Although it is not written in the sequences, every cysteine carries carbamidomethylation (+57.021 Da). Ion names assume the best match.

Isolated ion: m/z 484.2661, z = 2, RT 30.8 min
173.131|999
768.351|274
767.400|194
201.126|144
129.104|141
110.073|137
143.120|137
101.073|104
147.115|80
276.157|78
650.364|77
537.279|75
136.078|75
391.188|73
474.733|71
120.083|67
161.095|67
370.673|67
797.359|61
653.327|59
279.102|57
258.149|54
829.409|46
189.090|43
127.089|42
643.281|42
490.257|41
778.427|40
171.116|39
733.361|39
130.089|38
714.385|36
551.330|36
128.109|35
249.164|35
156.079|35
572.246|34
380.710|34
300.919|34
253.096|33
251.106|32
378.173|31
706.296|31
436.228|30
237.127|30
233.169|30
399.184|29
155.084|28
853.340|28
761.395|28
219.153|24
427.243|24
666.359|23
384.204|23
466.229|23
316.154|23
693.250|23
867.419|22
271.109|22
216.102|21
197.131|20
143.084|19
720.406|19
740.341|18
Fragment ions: 147.115 is y(1) +K, 276.157 is y(2) +E, 551.330 is y(4) +FK, 666.359 is y(5) +D, 767.400 is y(6) +T, 384.204 is y(6)^2, 201.126 is b(2) +SI, 129.104 is y(1)-H2O, 130.089 is y(1)-NH3, 258.149 is y(2)-H2O, 399.184 is b(4)-H2O, 173.131 is a(2), 120.083 is imm. F
Match: SITDFKEK
ID confidence: probable
Next best: none found
Mods: none
Molecular formula: C43H70N10O15
Theoretical neutral mass: 966.5022 Da
Error: +15.9 ppm
Bonds covered: 5 of 7
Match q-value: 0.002

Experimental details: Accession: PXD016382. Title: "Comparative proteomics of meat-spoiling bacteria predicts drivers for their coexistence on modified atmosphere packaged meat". Experimental condition: material: bacterial cells; medium: meat simulation medium; time: exponential growth phase. Cleavage enzyme: trypsin. Run on Q Exactive HF-X, fragmented with HCD.